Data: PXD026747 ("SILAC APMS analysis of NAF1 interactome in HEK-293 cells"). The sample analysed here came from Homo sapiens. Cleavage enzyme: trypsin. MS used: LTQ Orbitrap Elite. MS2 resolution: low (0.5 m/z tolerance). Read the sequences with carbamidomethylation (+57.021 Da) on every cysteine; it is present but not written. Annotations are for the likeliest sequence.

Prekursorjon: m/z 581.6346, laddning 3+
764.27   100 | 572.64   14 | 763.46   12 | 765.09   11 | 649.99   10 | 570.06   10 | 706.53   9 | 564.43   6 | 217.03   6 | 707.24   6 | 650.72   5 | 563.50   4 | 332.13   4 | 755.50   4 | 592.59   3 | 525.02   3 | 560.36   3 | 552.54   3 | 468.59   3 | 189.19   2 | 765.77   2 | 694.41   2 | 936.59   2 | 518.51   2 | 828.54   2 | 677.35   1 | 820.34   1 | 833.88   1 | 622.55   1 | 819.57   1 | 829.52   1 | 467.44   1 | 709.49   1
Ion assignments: 189.19 = a2, 217.03 = b2, 332.13 = b3, 560.36 = b5, 592.59 = y11(2+), 649.99 = y12(2+), 706.53 = y13(2+), 764.27 = y14(2+)
ID: SEDLDNSIDK(+4.03)TEAGIK(+4.03) - 90%
Bond coverage: 4 of 15; Protein match: Structural maintenance of chromosomes protein 3 (SMC3, Q9UQE7); Protein positions: 880-895; Protein's organism: Homo sapiens; Precursor neutral mass: 1741.882 Da; Residues the ladder does not order: S1-E2, N6-K16